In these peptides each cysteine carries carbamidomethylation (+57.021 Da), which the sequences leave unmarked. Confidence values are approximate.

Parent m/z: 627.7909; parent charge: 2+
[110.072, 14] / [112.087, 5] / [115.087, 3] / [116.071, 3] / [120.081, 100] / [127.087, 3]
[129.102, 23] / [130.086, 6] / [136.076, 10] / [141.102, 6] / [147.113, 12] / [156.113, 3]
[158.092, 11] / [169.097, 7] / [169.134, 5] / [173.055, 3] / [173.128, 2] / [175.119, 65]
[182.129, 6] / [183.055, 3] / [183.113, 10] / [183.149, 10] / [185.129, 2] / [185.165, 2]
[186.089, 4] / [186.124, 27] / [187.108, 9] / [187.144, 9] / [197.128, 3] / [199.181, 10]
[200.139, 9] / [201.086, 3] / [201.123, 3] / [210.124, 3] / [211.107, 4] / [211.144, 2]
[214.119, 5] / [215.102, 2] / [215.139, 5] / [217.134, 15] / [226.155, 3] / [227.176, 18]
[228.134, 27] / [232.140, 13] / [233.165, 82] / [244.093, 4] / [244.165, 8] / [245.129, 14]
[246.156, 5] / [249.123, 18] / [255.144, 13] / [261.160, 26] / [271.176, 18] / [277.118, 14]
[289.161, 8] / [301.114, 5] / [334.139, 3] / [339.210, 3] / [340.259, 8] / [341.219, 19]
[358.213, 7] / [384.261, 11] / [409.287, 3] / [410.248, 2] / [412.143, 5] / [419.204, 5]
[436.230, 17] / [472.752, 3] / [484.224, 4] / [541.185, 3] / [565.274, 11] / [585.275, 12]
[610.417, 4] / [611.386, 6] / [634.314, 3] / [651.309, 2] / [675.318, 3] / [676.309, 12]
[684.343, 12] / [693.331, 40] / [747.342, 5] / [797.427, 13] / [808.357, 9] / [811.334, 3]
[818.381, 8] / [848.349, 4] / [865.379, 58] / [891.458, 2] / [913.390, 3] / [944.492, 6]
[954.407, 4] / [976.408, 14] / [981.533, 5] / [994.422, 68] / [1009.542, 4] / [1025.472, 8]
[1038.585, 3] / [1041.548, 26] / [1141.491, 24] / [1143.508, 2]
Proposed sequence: IFEGDQEFNR, firm
Theoretical neutral mass: 1253.5677 Da | Explained intensity: 52% | Cleavages seen: 9 of 9 | From protein: Uncharacterized protein LOC118280646 isoform X1 (LOC118280646, A0A9R0DXE5) | Protein positions: 276-285 | Observed mass: 1253.567 Da | Order taken from the database: none
Fragment assignments:
112.09,imm R-NH3
120.08,imm F
158.09,y1-NH3
173.06,int GD
175.12,y1
233.17,a2
244.09,int DQ
249.12,int FE-CO
261.16,b2
277.12,int FE
289.16,y2
301.11,int GDQ
334.14,int FEG
419.20,y3-NH3
436.23,y3
565.27,y4
675.32,y5-H2O
676.31,y5-NH3
693.33,y5
808.36,y6
848.35,y7-NH3
865.38,y7
976.41,y8-H2O
994.42,y8
1141.49,y9

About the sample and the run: The study covers Spodoptera frugiperda and Trichoplusia ni. Experimental condition: strain: Sf21; material: cells; extract: tryptic peptides, high pH reversed-phase prefractionated; method: MaxQuant Andromeda peak list, HCD FTMS. Proteolytic enzyme: trypsin. Processing: isotope clusters collapsed and converted to charge 1; other peaks left as measured.